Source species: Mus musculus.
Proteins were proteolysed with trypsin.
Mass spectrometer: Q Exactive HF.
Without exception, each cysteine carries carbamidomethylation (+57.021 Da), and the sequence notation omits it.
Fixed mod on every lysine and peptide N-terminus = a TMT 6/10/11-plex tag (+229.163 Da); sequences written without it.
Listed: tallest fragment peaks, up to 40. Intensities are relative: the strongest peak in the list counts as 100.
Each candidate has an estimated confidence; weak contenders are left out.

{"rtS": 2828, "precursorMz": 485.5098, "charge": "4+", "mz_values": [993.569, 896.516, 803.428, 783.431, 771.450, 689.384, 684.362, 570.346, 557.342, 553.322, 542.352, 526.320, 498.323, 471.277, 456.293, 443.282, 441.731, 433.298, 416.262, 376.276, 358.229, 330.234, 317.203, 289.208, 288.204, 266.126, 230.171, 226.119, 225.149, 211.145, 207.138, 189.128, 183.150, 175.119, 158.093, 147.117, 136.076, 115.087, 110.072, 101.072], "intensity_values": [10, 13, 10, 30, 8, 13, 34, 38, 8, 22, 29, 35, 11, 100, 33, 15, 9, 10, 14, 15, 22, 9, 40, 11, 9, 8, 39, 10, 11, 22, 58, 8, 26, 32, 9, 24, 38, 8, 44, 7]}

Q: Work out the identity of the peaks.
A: 101.07: Imm-Q | 110.07: Imm-H | 158.09: y1-NH3 | 175.12: y1 | 183.15: int PL-CO | 211.15: int PL | 230.17: tag ion | 266.13: int HQ | 288.20: y2 | 289.21: a1 | 317.20: b1 | 416.26: y3 | 443.28: a3 | 471.28: b3 | 542.35: a4 | 553.32: y4 | 570.35: b4 | 684.36: y5 | 783.43: y6 | 896.52: y7 | 993.57: y8

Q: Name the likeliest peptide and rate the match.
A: SPGVM(+15.99)DNPLVMHQLR
Reliability: high, 99%